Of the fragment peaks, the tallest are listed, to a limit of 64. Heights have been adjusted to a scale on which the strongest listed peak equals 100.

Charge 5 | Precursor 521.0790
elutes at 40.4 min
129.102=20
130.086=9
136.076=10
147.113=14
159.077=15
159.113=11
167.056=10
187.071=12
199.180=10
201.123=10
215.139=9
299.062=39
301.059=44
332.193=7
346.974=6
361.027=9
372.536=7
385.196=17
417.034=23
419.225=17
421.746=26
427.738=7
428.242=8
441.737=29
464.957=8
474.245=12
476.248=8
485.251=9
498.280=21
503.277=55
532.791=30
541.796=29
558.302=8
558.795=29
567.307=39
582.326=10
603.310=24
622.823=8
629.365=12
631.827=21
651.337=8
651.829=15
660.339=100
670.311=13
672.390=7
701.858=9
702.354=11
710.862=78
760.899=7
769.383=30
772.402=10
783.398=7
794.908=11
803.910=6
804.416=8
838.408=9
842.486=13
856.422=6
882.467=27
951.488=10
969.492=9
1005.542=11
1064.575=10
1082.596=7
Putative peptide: KHSSTEVLLSVTGEQYGRPISGQK
Posterior probability: 99%
Other contenders: nothing close
Error: +1.1 ppm | Explained intensity: 73% | Bonds covered: 15 of 23 | Protein match: Stromal cell-derived factor 2 (SDF2, Q99470) | Organism: Homo sapiens | Observed mass: 2600.359 Da
Fragment ions: 147.113 -> y1, 332.193 -> y3, 419.225 -> y4, 629.365 -> y6, 842.486 -> y8, 421.746 -> y8++, 1005.542 -> y9, 503.277 -> y9++, 567.307 -> y10++, 631.827 -> y11++, 660.339 -> y12++, 710.862 -> y13++, 474.245 -> y13+++, 803.910 -> y15++, 670.311 -> b6, 769.383 -> b7, 385.196 -> b7++, 882.467 -> b8, 441.737 -> b8++, 498.280 -> b9++, 541.796 -> b10++, 428.242 -> b12+++, 129.102 -> y1-H2O, 130.086 -> y1-NH3, 558.302 -> y10-H2O++, 558.795 -> y10-NH3++, 622.823 -> y11-H2O++, 651.337 -> y12-H2O++, 651.829 -> y12-NH3++, 701.858 -> y13-H2O++, 702.354 -> y13-NH3++, 794.908 -> y15-H2O++, 1064.575 -> b10-H2O, 532.791 -> b10-H2O++, 582.326 -> b11-H2O++, 159.077 -> internal TG, 187.071 -> internal GE, 201.123 -> internal LS, 136.076 -> Imm-Y, 804.416 -> y15++ M+1

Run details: Organism(s): Homo sapiens. These are HCD spectra.